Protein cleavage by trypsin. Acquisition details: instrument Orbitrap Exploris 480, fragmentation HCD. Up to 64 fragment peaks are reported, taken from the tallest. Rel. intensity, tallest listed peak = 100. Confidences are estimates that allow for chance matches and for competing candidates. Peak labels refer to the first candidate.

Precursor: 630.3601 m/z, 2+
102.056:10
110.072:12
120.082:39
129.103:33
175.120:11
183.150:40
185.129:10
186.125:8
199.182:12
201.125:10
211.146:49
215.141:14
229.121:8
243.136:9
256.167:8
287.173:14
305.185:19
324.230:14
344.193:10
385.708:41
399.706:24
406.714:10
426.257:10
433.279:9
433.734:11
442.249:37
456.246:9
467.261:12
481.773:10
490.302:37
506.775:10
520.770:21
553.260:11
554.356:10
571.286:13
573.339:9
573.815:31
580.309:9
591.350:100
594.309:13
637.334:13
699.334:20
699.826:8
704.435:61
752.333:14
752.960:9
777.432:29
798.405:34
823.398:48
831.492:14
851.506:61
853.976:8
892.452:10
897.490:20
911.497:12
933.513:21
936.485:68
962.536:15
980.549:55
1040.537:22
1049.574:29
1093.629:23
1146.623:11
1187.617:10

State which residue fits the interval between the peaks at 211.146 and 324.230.
Taking the difference yields 113.084, in agreement with leucine or isoleucine (L/I), residue mass 113.084.

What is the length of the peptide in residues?
The peptide is 11 residues long.

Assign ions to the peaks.
y1+ +R 175.120; y5+ 637.334; y7+ +AD 823.398; y8+ +I 936.485; y9+ +I 1049.574; y10+ +P 1146.623; y10++ 573.815; b2+ +IP 211.146; b3+ +I 324.230; a2+ 183.150; imm E 102.056

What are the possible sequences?
1) IPIIADAYVER - 99%
Looks chimeric with: PSEKEQVLEFLTGKTGK, charge 3, m/z 631.02; its peaks: y3+ 305.185; y4+ 433.279; y5+ 490.302; y6+ 591.350; b6+ 699.334; y7+ 704.435; b7+ 798.405; y8+ 851.506; y9+ 980.549; b9+ 1040.537; y10+ 1093.629